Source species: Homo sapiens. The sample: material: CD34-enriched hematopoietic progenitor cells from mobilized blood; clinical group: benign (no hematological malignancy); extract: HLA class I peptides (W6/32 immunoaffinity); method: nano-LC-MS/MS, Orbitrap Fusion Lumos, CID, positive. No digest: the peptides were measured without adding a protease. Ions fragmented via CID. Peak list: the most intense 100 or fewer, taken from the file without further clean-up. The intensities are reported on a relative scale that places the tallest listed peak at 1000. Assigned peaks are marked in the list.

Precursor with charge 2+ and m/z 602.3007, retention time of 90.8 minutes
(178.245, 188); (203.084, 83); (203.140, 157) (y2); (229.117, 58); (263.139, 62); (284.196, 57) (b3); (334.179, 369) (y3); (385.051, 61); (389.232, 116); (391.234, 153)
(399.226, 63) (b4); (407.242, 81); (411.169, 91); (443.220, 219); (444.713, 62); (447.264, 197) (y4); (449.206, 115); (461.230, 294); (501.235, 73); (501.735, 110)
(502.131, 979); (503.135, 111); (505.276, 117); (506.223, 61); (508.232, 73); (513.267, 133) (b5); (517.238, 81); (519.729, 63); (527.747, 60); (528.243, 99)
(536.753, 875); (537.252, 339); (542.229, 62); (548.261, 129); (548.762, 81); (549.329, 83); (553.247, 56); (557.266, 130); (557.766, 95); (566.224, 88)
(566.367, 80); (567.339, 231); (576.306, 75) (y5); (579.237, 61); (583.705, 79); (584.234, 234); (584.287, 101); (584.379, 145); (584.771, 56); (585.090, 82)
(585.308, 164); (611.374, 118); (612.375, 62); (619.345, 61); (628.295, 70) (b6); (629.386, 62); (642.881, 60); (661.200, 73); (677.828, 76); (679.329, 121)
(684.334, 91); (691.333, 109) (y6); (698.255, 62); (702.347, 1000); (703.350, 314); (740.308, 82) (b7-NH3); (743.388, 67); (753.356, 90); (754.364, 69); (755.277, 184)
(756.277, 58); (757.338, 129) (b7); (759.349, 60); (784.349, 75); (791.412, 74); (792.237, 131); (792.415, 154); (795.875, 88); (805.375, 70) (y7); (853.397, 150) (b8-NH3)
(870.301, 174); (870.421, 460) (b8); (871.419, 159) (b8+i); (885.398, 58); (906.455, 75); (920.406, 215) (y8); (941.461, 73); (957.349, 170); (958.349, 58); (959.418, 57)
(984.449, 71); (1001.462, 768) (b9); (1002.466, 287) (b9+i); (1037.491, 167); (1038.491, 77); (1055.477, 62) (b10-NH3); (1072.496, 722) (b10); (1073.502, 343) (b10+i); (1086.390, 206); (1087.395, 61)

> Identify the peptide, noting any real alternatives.
1. GLLDNDEIMAL (0.99)

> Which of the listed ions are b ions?
b3, b4, b5, b6, b7, b8, b9 and b10.

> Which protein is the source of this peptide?
Uncharacterized protein C3orf38 (C3orf38, Q5JPI3), residues 19 to 29.